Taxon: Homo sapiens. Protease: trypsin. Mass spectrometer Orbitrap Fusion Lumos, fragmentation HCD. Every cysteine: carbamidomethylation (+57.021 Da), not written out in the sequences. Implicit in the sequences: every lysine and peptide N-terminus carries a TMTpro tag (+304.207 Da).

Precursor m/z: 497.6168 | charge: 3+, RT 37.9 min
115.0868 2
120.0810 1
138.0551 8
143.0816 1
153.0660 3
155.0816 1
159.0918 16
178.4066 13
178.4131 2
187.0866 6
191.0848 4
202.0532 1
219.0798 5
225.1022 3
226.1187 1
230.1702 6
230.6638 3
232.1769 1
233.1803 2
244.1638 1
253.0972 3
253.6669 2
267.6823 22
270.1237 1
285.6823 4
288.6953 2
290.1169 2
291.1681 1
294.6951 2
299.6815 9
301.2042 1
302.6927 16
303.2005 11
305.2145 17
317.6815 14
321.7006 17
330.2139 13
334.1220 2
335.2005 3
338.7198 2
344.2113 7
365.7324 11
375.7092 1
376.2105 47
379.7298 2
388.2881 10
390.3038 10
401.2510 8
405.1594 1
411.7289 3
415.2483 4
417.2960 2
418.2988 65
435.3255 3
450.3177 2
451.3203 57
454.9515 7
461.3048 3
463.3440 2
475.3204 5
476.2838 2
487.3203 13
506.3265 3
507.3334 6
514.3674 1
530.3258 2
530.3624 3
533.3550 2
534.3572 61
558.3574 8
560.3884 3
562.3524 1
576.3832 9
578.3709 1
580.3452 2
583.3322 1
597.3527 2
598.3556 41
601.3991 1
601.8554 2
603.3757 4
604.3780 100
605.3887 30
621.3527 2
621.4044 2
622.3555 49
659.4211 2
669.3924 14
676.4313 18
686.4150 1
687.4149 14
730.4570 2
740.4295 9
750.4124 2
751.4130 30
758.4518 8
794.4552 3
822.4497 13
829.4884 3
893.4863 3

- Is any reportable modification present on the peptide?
  Yes, it carries oxidation on M3 and oxidation on M6.

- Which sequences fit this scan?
  * LWM(ox)AAM(ox)K (99%)

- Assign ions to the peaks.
  m/z 451.3203: y1
m/z 598.3556: y2
m/z 299.6815: y2^2+
m/z 669.3924: y3
m/z 335.2005: y3^2+
m/z 740.4295: y4
m/z 418.2988: b1
m/z 604.3780: b2
m/z 751.4130: b3
m/z 822.4497: b4
m/z 893.4863: b5
m/z 534.3572: y2-CH4SO
m/z 580.3452: y2-H2O
m/z 267.6823: y2-CH4SO^2+
m/z 291.1681: y2-NH3^2+
m/z 303.2005: y3-CH4SO^2+
m/z 676.4313: y4-CH4SO
m/z 687.4149: b3-CH4SO
m/z 758.4518: b4-CH4SO
m/z 829.4884: b5-CH4SO
m/z 390.3038: a1
m/z 576.3832: a2
m/z 794.4552: a4
m/z 476.2838: parent-CH4SO^3+
m/z 115.0868: int AA-CO
m/z 143.0816: int AA
m/z 191.0848: int M(ox)A-CO
m/z 219.0798: int M(ox)A
m/z 290.1169: int M(ox)AA
m/z 334.1220: int WM(ox)
m/z 405.1594: int WM(ox)A
m/z 159.0918: immonium W
m/z 305.2145: intact tag

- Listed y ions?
  y1, y2, y3 and y4.

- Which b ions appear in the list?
  b1, b2, b3, b4 and b5.

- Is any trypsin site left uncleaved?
  No missed sites.

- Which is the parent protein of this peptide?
  Glutathione S-transferase omega-1 (GSTO1, P78417), residues 201 to 207.